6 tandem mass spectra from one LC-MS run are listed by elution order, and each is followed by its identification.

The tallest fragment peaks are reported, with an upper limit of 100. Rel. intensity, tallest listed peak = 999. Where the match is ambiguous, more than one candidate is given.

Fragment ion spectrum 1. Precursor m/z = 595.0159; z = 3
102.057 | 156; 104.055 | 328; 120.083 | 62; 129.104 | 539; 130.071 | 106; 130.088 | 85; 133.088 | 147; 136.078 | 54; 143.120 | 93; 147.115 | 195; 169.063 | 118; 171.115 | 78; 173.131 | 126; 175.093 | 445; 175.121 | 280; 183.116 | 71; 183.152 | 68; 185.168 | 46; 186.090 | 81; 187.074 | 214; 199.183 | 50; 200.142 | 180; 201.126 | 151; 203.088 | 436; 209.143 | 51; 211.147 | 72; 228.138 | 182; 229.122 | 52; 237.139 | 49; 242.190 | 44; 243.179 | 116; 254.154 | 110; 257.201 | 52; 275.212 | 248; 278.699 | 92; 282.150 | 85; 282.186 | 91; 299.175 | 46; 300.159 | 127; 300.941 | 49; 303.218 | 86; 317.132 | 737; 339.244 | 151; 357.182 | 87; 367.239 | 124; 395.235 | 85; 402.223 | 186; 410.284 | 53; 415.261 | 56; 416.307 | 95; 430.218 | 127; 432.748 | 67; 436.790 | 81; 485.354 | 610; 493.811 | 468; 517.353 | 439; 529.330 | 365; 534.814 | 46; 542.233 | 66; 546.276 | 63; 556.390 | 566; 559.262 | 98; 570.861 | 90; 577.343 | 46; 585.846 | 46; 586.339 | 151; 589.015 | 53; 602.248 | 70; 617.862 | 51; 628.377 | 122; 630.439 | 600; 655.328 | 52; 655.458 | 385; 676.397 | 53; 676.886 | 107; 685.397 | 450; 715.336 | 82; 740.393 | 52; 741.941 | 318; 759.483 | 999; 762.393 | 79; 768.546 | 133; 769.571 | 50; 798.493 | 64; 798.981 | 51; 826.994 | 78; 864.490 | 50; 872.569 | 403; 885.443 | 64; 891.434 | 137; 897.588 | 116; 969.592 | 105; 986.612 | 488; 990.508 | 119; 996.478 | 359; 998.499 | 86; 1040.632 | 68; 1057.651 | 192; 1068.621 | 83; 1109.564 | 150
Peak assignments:
- 102.057: a(1)
- 129.104: y(1)-H2O
- 130.088: y(1)-NH3
- 147.115: y(1)
- 169.063: b(2)-H2O
- 187.074: b(2)
- 243.179: y(4)²⁺
- 257.201: y(2)-H2O
- 275.212: y(2)
- 278.699: y(5)²⁺
- 282.150: b(3)-H2O
- 282.186: int API
- 300.159: b(3)
- 339.244: int PIK
- 395.235: b(4)-H2O
- 410.284: int APIK
- 485.354: y(4)
- 556.390: y(5)
- 570.861: y(10)²⁺
- 628.377: y(11)²⁺
- 655.458: y(6)
- 676.397: y(12)-H2O²⁺
- 676.886: y(12)-NH3²⁺
- 685.397: y(12)²⁺
- 741.941: y(13)²⁺
- 768.546: y(7)
- 826.994: y(15)²⁺
- 885.443: b(8)
- 897.588: y(8)
- 996.478: b(9)-H2O
- 1109.564: b(10)-H2O
Call: EGLLNDDKELVAPIKK with an M+1 precursor (secure, 99%)
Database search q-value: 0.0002
Observed mass: 1782.026 Da (M+1 peak)
Residues whose order the peaks leave open: D7-K8, P13-I14

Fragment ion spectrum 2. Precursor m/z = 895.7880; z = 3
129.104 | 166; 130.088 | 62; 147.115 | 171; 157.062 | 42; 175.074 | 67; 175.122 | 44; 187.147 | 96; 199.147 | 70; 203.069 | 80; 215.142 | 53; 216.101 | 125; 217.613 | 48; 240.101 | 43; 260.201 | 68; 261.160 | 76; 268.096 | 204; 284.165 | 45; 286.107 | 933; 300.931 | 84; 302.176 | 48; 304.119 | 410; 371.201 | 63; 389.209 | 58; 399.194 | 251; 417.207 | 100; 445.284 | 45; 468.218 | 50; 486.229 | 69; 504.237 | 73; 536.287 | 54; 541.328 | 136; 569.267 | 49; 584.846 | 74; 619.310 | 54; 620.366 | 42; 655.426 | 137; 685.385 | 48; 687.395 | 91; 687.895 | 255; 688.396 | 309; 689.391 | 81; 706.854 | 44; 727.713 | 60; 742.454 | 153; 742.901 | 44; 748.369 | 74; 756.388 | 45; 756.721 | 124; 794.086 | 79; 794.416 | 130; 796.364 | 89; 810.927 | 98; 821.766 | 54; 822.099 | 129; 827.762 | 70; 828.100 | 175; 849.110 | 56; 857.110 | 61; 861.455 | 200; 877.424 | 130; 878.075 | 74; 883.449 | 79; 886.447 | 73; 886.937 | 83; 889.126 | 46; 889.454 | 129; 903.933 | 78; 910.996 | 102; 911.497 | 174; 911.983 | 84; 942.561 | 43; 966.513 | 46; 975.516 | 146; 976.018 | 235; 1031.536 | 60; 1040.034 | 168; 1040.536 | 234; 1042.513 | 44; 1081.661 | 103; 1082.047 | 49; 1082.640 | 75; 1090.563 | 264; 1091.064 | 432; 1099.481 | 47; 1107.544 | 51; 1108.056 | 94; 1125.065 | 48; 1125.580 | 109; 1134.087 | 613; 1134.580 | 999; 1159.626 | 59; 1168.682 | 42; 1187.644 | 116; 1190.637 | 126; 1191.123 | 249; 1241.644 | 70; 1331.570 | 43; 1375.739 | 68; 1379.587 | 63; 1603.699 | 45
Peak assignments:
- 129.104: y(1)-H2O
- 130.088: y(1)-NH3
- 147.115: y(1)
- 175.074: a(2)
- 203.069: b(2)
- 260.201: y(2)
- 284.165: int STL-H2O
- 286.107: b(3)-H2O
- 302.176: int STL
- 304.119: b(3)
- 389.209: a(4)
- 399.194: b(4)-H2O
- 417.207: b(4)
- 445.284: y(4)
- 486.229: b(5)-H2O
- 504.237: b(5)
- 541.328: y(10)²⁺
- 584.846: y(11)²⁺
- 620.366: y(12)²⁺
- 655.426: y(6)
- 742.454: y(7)
- 794.086: y(22)³⁺
- 794.416: y(22)³⁺+i
- 810.927: y(15)²⁺
- 827.762: y(23)³⁺
- 828.100: y(23)³⁺+i
- 861.455: y(16)²⁺
- 889.126: parent-H2O³⁺
- 889.454: parent-NH3³⁺
- 910.996: y(17)²⁺
- 911.497: y(17)²⁺+i
- 966.513: y(18)-H2O²⁺
- 975.516: y(18)²⁺
- 976.018: y(18)²⁺+i
- 1031.536: y(19)-NH3²⁺
- 1040.034: y(19)²⁺
- 1040.536: y(19)²⁺+i
- 1081.661: y(10)
- 1082.047: y(20)-NH3²⁺
- 1090.563: y(20)²⁺
- 1091.064: y(20)²⁺+i
- 1125.065: y(21)-H2O²⁺
- 1134.087: y(21)²⁺
- 1134.580: y(21)²⁺+i
- 1168.682: y(11)
Call: DSTLSTEEVTHDEASPNKSPLNALK with an M+2 precursor (secure, 99%)
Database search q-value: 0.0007
Observed mass: 2684.342 Da (M+2 peak)
Residues whose order the peaks leave open: D1-S2, H11-E13, P16-K18, P20-L21, N22-A23

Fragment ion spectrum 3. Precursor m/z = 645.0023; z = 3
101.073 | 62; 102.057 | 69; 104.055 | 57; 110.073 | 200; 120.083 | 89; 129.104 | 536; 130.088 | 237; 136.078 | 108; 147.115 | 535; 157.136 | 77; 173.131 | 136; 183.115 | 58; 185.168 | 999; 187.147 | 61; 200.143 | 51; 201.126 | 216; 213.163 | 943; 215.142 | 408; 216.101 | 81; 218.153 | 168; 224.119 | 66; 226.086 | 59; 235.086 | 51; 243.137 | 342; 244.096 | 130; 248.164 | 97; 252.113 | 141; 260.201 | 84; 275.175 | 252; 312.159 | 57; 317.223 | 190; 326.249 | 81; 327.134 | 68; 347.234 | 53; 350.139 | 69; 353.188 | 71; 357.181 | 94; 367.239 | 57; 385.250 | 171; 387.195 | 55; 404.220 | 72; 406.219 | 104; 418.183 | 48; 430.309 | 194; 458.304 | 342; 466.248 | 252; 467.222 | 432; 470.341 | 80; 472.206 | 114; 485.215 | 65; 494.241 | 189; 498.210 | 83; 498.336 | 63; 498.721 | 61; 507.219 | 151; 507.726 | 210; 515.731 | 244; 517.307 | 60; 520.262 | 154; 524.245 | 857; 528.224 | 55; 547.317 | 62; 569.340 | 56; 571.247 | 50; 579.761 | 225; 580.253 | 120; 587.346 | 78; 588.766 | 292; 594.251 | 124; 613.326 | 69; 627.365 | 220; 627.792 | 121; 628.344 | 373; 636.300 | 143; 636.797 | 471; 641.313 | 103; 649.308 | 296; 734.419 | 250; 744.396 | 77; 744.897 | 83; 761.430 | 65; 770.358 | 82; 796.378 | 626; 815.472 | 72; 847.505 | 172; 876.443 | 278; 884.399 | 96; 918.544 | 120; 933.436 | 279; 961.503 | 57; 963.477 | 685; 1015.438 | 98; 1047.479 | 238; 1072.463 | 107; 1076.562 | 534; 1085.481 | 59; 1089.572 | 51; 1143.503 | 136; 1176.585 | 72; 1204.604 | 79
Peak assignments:
- 101.073: imm(Q)
- 102.057: imm(E)
- 104.055: imm(M)
- 110.073: imm(H)
- 120.083: imm(F)
- 129.104: y(1)-H2O
- 130.088: y(1)-NH3
- 147.115: y(1)
- 187.147: a(2)
- 215.142: b(2)
- 248.164: y(2)
- 458.304: y(4)
- 472.206: b(8)²⁺
- 498.721: b(9)-H2O²⁺
- 507.726: b(9)²⁺
- 569.340: y(5)-H2O
- 587.346: y(5)
- 734.419: y(6)
- 847.505: y(7)
- 918.544: y(8)
- 1085.481: b(10)
Call: LTHQSM[Oxidation]DNAALFEPITK with an M+1 precursor (probable, 95%)
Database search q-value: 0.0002
Observed mass: 1931.985 Da (M+1 peak)
Residues whose order the peaks leave open: L1-T2, H3-N8, P14-I15

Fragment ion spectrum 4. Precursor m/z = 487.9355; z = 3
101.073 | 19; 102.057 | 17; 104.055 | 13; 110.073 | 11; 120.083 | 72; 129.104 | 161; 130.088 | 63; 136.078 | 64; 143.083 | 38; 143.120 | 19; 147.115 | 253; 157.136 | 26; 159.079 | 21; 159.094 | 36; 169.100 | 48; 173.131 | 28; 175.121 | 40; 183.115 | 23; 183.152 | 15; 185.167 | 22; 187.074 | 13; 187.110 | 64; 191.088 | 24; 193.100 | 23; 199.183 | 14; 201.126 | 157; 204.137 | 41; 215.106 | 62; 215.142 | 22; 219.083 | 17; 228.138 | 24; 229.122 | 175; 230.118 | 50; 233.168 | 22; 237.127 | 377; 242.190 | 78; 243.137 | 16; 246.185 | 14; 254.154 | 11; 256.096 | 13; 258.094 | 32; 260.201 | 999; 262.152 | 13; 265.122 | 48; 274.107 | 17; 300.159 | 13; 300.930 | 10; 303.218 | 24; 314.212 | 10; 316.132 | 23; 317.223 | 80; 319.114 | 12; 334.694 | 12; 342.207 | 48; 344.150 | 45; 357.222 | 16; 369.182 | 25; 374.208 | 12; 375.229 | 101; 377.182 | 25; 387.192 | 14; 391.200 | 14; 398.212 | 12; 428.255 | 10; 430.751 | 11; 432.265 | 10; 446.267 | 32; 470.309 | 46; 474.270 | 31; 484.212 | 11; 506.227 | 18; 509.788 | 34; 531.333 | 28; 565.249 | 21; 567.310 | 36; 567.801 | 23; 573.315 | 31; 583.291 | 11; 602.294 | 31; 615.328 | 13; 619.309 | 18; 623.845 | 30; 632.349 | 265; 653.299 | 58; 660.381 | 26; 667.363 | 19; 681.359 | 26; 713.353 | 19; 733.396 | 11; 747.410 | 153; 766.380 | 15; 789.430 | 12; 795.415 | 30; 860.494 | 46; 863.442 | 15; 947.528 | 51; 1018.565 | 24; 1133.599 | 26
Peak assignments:
- 102.057: imm(E)
- 129.104: y(1)-H2O
- 130.088: y(1)-NH3
- 147.115: y(1)
- 187.110: a(2)
- 215.106: b(2)
- 303.218: y(2)
- 374.208: y(6)²⁺
- 430.751: y(7)²⁺
- 432.265: y(3)
- 474.270: y(8)²⁺
- 509.788: y(9)²⁺
- 531.333: y(4)
- 615.328: y(11)-NH3²⁺
- 623.845: y(11)²⁺
- 660.381: y(5)
- 681.359: y(12)²⁺
- 747.410: y(6)
- 860.494: y(7)
- 947.528: y(8)
- 1018.565: y(9)
- 1133.599: y(10)
Call: VDLDASISEVERK with an M+1 precursor (secure, 99%)
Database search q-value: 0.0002
Observed mass: 1460.785 Da (M+1 peak)
Residues whose order the peaks leave open: none

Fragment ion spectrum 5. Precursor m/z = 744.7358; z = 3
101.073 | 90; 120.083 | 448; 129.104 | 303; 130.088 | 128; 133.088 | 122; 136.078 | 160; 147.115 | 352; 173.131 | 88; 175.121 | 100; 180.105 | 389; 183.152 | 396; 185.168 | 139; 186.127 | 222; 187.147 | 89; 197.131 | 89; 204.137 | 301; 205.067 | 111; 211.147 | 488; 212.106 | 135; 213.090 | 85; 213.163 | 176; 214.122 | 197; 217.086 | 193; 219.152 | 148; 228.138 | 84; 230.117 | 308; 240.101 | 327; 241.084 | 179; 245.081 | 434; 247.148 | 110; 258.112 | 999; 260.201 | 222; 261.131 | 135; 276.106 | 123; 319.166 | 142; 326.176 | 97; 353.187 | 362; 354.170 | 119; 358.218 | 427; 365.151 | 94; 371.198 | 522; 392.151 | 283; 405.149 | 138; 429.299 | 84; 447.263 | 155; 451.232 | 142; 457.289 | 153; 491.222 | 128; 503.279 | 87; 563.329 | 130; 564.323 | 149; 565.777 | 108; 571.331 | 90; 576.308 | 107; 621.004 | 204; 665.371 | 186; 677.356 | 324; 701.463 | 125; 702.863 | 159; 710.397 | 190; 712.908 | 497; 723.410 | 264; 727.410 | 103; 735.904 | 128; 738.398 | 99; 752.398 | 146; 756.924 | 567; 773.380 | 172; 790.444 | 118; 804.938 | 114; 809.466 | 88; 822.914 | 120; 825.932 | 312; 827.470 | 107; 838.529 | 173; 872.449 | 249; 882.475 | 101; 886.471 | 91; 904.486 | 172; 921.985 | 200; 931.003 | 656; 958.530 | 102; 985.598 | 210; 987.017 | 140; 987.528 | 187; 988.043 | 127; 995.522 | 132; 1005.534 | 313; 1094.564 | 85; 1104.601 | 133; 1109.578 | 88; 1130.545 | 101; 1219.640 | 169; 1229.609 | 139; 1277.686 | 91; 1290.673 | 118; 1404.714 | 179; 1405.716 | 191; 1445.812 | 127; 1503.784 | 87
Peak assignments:
- 101.073: a(1)
- 120.083: imm(F)
- 129.104: y(1)-H2O
- 130.088: y(1)-NH3
- 147.115: y(1)
- 183.152: int IP-CO
- 186.127: y(2)-H2O
- 204.137: y(2)
- 211.147: int IP
- 214.122: int VN
- 219.152: int FV-CO
- 228.138: int NI
- 230.117: a(2)
- 240.101: b(2)-H2O
- 241.084: b(2)-NH3
- 247.148: int FV
- 258.112: b(2)
- 319.166: y(3)
- 353.187: b(3)-H2O
- 354.170: b(3)-NH3
- 358.218: int PLF
- 371.198: b(3)
- 447.263: y(4)
- 457.289: int PLFV
- 563.329: b(5)-H2O
- 571.331: int PLFVN
- 576.308: y(5)
- 621.004: y(17)³⁺
- 677.356: y(6)
- 702.863: y(13)²⁺
- 710.397: b(6)-H2O
- 738.398: parent-H2O³⁺
- 752.398: y(14)²⁺
- 790.444: y(7)
- 809.466: b(7)-H2O
- 825.932: y(15)²⁺
- 882.475: y(16)²⁺
- 886.471: y(8)-H2O
- 904.486: y(8)
- 931.003: y(17)²⁺
- 1005.534: y(9)
- 1104.601: y(10)
- 1109.578: b(10)-H2O
- 1219.640: y(11)
- 1290.673: y(12)
- 1404.714: y(13)
- 1405.716: y(13)+i
- 1503.784: y(14)
Call: QEIPLFVNADVTNITEKDGK with an M+1 precursor (secure, 99%)
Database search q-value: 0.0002
Observed mass: 2231.186 Da (M+1 peak)
Residues whose order the peaks leave open: Q1-E2

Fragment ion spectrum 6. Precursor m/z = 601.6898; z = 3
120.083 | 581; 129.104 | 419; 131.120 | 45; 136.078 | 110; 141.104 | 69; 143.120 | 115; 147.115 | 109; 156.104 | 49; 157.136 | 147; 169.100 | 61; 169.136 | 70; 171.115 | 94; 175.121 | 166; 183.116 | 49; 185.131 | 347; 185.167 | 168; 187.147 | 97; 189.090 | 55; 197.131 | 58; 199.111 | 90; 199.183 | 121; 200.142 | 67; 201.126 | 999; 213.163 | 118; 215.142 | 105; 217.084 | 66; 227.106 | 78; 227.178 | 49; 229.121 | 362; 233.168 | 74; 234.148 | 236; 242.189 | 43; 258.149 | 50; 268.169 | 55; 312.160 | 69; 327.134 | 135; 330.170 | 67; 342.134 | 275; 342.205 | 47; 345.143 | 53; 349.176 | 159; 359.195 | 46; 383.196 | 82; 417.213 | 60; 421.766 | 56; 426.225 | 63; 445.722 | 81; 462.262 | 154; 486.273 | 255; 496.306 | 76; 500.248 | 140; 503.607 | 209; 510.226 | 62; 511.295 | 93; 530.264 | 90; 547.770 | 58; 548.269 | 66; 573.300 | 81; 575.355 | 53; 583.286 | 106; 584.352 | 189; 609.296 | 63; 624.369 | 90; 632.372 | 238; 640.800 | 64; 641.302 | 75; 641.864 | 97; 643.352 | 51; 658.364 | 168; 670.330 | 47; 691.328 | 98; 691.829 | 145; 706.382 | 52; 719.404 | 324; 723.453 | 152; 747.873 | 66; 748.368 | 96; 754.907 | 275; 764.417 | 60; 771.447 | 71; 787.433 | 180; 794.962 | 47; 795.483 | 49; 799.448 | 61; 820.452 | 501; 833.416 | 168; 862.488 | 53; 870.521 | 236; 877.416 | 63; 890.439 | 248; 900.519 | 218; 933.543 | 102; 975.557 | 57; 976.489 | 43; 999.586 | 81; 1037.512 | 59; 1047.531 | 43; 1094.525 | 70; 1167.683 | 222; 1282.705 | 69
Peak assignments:
- 120.083: imm(F)
- 129.104: y(1)-H2O
- 147.115: y(1)
- 185.167: a(2)
- 213.163: b(2)
- 234.148: y(2)
- 258.149: int SGI
- 268.169: b(5)-H2O²⁺
- 342.205: int IID
- 349.176: y(3)
- 359.195: int ITSG
- 383.196: int PN[Deamidated]GL
- 462.262: y(4)
- 530.264: int PN[Deamidated]GLF
- 632.372: y(6)
- 643.352: int PN[Deamidated]GLFI
- 719.404: y(7)
- 723.453: b(7)
- 787.433: y(15)-NH3²⁺
- 820.452: y(8)
- 870.521: b(8)
- 933.543: y(9)
Call: VLKPN[Deamidated]GLFITSGIIDSK (probable, 90%)
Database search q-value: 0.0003
Observed mass: 1802.048 Da
Residues whose order the peaks leave open: V1-L2, K3-L7, G12-I13

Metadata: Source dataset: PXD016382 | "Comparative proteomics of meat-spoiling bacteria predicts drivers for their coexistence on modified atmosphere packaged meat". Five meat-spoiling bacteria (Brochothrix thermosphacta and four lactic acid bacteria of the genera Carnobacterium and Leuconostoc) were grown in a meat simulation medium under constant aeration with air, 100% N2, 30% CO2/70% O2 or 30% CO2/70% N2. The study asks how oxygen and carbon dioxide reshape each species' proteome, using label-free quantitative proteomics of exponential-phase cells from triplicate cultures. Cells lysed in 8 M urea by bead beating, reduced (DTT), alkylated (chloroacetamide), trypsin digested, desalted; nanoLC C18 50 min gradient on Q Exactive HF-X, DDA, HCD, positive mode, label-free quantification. Digestion of the proteins employed trypsin. Spectra were recorded on Q Exactive HF-X using HCD fragmentation.